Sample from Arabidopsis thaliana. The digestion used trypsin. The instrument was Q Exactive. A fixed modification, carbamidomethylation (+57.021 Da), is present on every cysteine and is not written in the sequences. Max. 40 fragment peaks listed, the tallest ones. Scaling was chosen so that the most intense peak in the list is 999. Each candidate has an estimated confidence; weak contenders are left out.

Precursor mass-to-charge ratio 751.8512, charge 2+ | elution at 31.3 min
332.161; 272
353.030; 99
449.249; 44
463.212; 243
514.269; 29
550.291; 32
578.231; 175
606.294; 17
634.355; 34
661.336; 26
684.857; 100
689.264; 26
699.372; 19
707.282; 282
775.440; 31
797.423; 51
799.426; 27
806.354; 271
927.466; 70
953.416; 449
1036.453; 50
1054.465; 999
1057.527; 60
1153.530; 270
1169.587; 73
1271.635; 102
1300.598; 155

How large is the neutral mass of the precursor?
It is 1501.688 Da, since (m/z − 1.00728) × 2 gives that value.

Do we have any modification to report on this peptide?
Yes, it has deamidation on N9.

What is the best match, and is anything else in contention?
TTFVTFVEN[+0.9840]GCAR
Estimated confidence: 0.99

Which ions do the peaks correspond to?
b3-H2O at 332.161; y4 at 463.212; b5 at 550.291; y5 at 578.231; y6-H2O at 689.264; y6 at 707.282; y7 at 806.354; y8 at 953.416; y9-H2O at 1036.453; y9 at 1054.465; y10 at 1153.530; y11 at 1300.598

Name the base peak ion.
The signal at m/z 1054.465 corresponds to y9, namely the last 9 residues (TFVENGCAR), charge 1+.

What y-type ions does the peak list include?
y4, y5, y6, y7, y8, y9, y10 and y11.

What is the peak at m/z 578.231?
The ion y5 accounts for m/z 578.231: the last 5 residues (NGCAR), charge 1+.